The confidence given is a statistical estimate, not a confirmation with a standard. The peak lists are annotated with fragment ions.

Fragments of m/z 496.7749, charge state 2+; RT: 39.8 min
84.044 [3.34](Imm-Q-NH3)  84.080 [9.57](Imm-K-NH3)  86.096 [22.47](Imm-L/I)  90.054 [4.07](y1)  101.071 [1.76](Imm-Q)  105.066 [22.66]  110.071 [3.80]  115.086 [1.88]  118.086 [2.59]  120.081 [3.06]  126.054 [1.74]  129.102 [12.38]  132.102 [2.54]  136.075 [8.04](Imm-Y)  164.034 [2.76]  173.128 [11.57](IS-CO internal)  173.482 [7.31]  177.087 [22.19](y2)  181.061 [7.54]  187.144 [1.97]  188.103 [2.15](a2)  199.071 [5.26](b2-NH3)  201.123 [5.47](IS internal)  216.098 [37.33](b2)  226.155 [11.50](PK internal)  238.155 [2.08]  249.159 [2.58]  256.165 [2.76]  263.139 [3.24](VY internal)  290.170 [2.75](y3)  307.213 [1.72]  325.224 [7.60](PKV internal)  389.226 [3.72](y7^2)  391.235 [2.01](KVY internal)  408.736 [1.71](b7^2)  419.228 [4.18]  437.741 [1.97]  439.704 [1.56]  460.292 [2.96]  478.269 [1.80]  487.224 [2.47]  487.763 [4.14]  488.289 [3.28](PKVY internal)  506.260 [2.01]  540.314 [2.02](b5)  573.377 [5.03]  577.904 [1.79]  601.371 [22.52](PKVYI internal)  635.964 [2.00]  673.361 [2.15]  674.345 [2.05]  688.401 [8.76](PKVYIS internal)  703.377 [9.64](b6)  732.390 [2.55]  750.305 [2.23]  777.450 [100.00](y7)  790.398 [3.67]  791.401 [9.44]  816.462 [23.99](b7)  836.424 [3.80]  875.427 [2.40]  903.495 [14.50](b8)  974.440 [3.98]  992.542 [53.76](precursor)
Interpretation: SQPKVYISA
Chance of being right: 0.98
Calculated monoisotopic mass: 991.5338 Da; Precursor mass error: +1.4 ppm; Intensity explained: 74%; Backbone bonds with an ion: 5 of 8; Observed mass: 991.535 Da

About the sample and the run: The sample was sourced from Homo sapiens. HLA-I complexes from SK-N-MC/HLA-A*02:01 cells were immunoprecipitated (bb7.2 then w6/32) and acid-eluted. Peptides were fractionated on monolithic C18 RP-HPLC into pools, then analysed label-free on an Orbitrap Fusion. Sample conditions: run type: fraction series; strain: SK-N-MC expressing HLA-A*02:01; material: cells; health: Ewing sarcoma; treatment: untreated; extract: HLA class I peptides (bb7.2 immunoprecipitation); fraction: 4. These peptides were analyzed without prior protease digestion. MS used: Orbitrap Fusion.